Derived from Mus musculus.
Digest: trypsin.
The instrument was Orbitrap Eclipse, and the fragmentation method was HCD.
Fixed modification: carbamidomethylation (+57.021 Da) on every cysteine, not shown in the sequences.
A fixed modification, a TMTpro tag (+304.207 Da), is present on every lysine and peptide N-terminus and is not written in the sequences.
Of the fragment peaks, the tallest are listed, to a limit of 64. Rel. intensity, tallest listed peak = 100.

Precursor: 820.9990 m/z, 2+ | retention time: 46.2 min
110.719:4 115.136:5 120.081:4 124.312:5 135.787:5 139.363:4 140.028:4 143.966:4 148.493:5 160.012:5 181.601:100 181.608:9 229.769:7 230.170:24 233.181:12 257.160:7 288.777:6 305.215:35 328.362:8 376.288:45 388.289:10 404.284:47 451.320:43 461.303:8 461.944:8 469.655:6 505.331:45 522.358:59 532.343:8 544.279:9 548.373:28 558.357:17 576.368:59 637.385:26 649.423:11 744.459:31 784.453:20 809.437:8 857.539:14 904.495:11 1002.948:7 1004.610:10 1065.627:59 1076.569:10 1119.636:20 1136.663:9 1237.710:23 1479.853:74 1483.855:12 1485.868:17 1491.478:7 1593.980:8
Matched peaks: 451.320 y1 +K | 522.358 y2 +A | 637.385 y3 +D | 784.453 y4 +F | 1065.627 y7 +PAL | 1136.663 y8 +A | 1237.710 y9 +T | 404.284 b1 +V | 505.331 b2 +T | 576.368 b3 +A | 744.459 b5 +PA | 857.539 b6 +L | 1004.610 b7 +F | 1119.636 b8 +D | 558.357 b3-H2O | 376.288 a1 | 548.373 a3 | 544.279 internal PALFD | 120.081 imm(F) | 305.215 intact tag
First choice: VTAPALFDAK, secure
Matched intensity: 59%
Bond coverage: 8 of 9
Protein: Annexin A3 (Anxa3, O35639)
Position in protein: 88-97
Specificity: one end was not made by the enzyme
Stretches of unproven order: P4-A5